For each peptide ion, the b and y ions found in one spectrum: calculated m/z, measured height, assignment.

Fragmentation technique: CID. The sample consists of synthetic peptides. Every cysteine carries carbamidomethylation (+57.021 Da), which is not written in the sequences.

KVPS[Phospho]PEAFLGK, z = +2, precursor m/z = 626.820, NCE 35
204.134   20 y2
228.171   140 b2
295.141   10 b5^2
317.218   30 y3
332.687   40 y6^2
395.181   30 b7^2
464.287   190 y4
468.715   10 b8^2
492.222   30 b4
513.239   999 y9^2
535.324   50 y5
553.768   40 b10^2
562.773   180 y10^2
589.275   20 b5
718.317   10 b6
761.419   290 y7
789.354   10 b7
928.418   130 y8
936.423   20 b8
1025.470   569 y9
1049.507   50 b9
1106.528   30 b10
1124.539   40 y10

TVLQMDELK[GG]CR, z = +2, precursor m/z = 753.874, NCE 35
314.207   50 b3
335.150   220 y2
442.266   50 b4
467.724   20 y6^2
533.244   30 y7^2
573.307   60 b5
577.287   360 y3
586.803   10 b9^2
597.274   130 y8^2
653.816   999 y9^2
666.818   40 b10^2
688.333   110 b6
690.372   250 y4
703.350   50 y10^2
817.376   50 b7
819.414   190 y5
930.460   90 b8
934.441   390 y6
1065.482   460 y7
1172.598   110 b9
1193.540   140 y8
1306.624   80 y9
1332.629   50 b10

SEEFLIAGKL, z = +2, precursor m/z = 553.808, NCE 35
217.082   180 b2
260.197   90 y2
317.218   370 y3
346.124   140 b3
381.250   20 y7^2
388.255   679 y4
445.771   100 y8^2
488.261   809 b9^2
493.193   160 b4
501.340   509 y5
510.292   190 y9^2
606.277   470 b5
614.424   220 y6
719.361   999 b6
761.492   290 y7
790.398   430 b7
847.420   240 b8
890.535   509 y8
975.515   559 b9

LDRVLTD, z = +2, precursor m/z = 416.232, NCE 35
134.045   194 y1
229.118   69 b2
235.092   638 y2
242.648   42 b4^2
299.190   28 b5^2
302.177   55 y5^2
348.177   97 y3
349.713   389 b6^2
359.690   97 y6^2
385.219   194 b3
447.245   69 y4
484.288   208 b4
597.372   999 b5
603.346   180 y5
698.420   541 b6
718.373   83 y6

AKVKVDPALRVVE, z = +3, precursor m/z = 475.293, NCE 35
148.060   80 y1
200.139   120 b2
247.129   50 y2
299.208   50 b3
308.195   10 y5^2
321.203   999 b6^2
343.713   30 y6^2
346.197   10 y3
369.729   80 b7^2
392.240   919 y7^2
405.248   380 b8^2
449.753   20 y8^2
461.790   50 b9^2
502.298   130 y4
526.371   40 b5
539.840   150 b10^2
563.335   40 y10^2
589.374   260 b11^2
612.869   579 y11^2
615.382   440 y5
638.909   839 b12^2
641.398   420 b6
676.917   20 y12^2
686.420   70 y6
783.472   809 y7
809.488   40 b8
898.499   20 y8
997.568   30 y9

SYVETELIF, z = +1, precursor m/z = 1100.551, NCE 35
479.214   10 b4
622.345   20 y5
709.304   60 b6
822.388   400 b7
935.472   999 b8

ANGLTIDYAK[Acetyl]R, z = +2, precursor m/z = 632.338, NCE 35
186.087   20 b2
243.109   80 b3
345.224   140 y2
356.193   110 b4
416.262   190 y3
454.745   40 y7^2
457.241   80 b5
511.287   70 y8^2
539.798   90 y9^2
545.282   20 b10^2
570.325   120 b6
579.325   330 y4
596.820   60 y10^2
685.352   110 b7
694.352   779 y5
807.436   569 y6
848.415   50 b8
908.484   999 y7
919.452   40 b9
1021.568   80 y8
1078.589   100 y9
1089.557   90 b10

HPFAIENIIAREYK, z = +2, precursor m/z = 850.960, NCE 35
310.176   50 y2
453.224   10 b4
566.309   20 b5
595.320   50 y4
624.851   10 y10^2
631.854   20 b11^2
660.370   20 y11^2
666.357   60 y5
695.351   40 b6
696.375   70 b12^2
733.904   170 y12^2
777.907   819 b13^2
779.441   240 y6
782.430   999 y13^2
809.394   20 b7
892.525   20 y7
922.478   20 b8
1006.568   110 y8
1035.562   30 b9
1106.599   30 b10
1135.611   70 y9
1248.695   50 y10
1262.700   20 b11
1319.732   350 y11
1391.743   70 b12
1466.800   380 y12
1563.853   30 y13

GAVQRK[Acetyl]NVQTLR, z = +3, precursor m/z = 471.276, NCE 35
175.119   90 y1
228.134   140 b3
256.651   30 b5^2
259.158   40 y4^2
288.203   50 y2
308.692   100 y5^2
341.703   70 b6^2
356.193   40 b4
365.714   60 y6^2
389.251   230 y3
398.725   150 b7^2
448.259   829 b8^2
450.767   519 y7^2
512.294   150 b5
517.309   809 y4
528.817   250 y8^2
562.812   60 b10^2
592.847   999 y9^2
616.378   190 y5
619.354   60 b11^2
642.381   400 y10^2
677.899   20 y11^2
682.399   50 b6
730.421   50 y6
796.442   40 b7
895.511   20 b8
900.526   10 y7

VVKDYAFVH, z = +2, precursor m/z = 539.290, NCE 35
156.077   60 y1
199.144   30 b2
237.129   10 y4^2
255.145   40 y2
327.239   20 b3
402.214   60 y3
440.222   999 y7^2
442.266   90 b4
461.755   10 b8^2
473.251   60 y4
489.756   200 y8^2
605.329   60 b5
636.314   170 y5
676.366   40 b6
751.341   390 y6
823.435   70 b7
879.436   330 y7
922.503   240 b8
978.504   10 y8

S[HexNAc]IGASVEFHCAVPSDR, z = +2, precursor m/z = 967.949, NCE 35
377.178   10 y3
474.231   999 y4
573.299   100 y5
609.272   30 y10^2
644.336   130 y6
658.806   20 y11^2
702.322   70 y12^2
731.338   10 b12^2
737.841   30 y13^2
766.352   250 y14^2
804.367   210 y7
822.894   10 y15^2
847.404   20 b7
941.426   210 y8
1088.494   320 y9
1131.532   40 b9
1217.537   170 y10
1291.562   20 b10
1316.605   50 y11
1362.599   40 b11
1403.637   80 y12
1461.668   380 b12
1531.696   40 y14
1558.721   80 b13
1760.780   50 b15